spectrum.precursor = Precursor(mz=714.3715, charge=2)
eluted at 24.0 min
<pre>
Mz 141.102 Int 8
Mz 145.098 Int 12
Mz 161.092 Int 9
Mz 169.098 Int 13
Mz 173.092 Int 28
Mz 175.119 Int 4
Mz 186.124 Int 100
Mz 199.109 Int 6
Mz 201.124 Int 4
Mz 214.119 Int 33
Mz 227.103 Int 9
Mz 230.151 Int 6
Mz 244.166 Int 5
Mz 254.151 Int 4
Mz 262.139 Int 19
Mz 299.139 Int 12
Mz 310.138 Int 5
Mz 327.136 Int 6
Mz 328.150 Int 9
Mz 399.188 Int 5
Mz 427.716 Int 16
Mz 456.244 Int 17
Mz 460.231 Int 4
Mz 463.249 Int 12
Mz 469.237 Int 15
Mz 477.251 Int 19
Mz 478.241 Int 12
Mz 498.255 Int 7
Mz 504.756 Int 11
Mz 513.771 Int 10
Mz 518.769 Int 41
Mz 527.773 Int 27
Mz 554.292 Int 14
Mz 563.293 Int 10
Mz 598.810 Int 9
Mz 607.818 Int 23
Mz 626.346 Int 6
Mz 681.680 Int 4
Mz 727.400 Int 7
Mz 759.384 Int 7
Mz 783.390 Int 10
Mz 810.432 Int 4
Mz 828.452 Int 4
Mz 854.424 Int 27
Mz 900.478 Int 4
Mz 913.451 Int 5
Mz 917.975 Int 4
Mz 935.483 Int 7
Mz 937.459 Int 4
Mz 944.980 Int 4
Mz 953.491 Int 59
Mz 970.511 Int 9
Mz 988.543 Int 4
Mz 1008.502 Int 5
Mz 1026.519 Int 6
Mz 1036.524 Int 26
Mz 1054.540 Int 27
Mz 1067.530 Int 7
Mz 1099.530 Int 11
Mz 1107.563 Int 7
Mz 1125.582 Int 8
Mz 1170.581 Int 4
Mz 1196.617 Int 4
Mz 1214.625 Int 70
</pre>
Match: NVPETKPTEAVTAA, 90%
Molecular formula: C61H102N16O23; Calculated monoisotopic mass: 1426.7304 Da; Error: -1.3 ppm; Intensity explained: 38%; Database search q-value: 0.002; Observed mass: 1426.728 Da; Order not fixed by the main ion series: N1-V2, P3-E4, T5-K6, P7-A10
Labelled peaks: 161.09 (y2) | 262.14 (y3) | 759.38 (y8) | 988.54 (y10) | 1214.63 (y12) | 607.82 (y12^2) | 214.12 (b2) | 1067.53 (b10) | 970.51 (y10-H2O) | 1196.62 (y12-H2O) | 598.81 (y12-H2O^2) | 186.12 (a2) | 310.14 (int(PET-H2O)) | 328.15 (int(PET)) | 399.19 (int(PTEA)) | 456.24 (int(PETK)) | 498.26 (int(PTEAV))

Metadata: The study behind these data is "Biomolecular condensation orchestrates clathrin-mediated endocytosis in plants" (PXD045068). The sample originates from Arabidopsis thaliana. Sample conditions: strain: PSB-D; material: cell suspension culture. Protein cleavage by trypsin. Spectra from Q Exactive.